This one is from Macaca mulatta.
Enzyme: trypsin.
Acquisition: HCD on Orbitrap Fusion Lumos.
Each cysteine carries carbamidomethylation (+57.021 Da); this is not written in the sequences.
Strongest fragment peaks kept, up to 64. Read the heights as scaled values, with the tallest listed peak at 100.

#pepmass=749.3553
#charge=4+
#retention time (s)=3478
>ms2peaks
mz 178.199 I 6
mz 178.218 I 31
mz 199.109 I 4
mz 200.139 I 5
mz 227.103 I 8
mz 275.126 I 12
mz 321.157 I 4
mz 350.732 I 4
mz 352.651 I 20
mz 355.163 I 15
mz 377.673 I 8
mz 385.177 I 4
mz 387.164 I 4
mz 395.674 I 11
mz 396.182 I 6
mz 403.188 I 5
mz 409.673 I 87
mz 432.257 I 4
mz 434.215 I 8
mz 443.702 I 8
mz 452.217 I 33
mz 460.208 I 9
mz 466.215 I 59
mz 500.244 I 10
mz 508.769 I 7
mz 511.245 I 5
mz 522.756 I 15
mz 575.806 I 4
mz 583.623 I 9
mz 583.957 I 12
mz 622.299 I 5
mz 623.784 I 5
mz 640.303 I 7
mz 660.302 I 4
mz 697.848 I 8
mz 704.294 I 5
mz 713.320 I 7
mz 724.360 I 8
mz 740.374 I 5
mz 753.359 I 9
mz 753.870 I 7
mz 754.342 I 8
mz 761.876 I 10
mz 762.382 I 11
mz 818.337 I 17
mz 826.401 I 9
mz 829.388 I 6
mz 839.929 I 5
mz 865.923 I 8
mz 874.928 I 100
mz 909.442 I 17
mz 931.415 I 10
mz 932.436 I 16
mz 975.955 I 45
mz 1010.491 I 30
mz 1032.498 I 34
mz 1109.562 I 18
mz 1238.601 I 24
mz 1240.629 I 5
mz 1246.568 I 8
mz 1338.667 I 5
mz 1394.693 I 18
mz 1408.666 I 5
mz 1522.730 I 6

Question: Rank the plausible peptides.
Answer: HHQGPM[Oxidation]NLLSDPEQGVEVTGQYEREK, 0.99

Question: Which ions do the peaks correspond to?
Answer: y_15++ 874.928; b_7++ 409.673; b_8++ 466.215; y_17++ 975.955; y_18++ 1032.498; y_8 1010.491; y_10 1238.601; b_6++ 352.651; y_12 1394.693; y_9 1109.562; y_7 909.442; b_7 818.337; y_16++ 932.436; internal PEQ 355.163; b_9++ 522.756; y_15+++ iso1 583.957; b_2 275.126; y_13++ iso1 762.382; y_13++ 761.876; b_8 931.415; y_15+++ 583.623; b_4 460.208; y_14++ 826.401; y_13-NH3++ 753.359; internal PE 227.103; y_12++ 697.848; b_7-CH4SO 754.342; y_5 724.360; b_11 1246.568; y_15-H2O++ 865.923; b_6 704.294; b_3 403.188; b_11++ 623.784; b_13-CH4SO 1408.666; internal PE-CO 199.109; y_3 432.257; b_3-H2O 385.177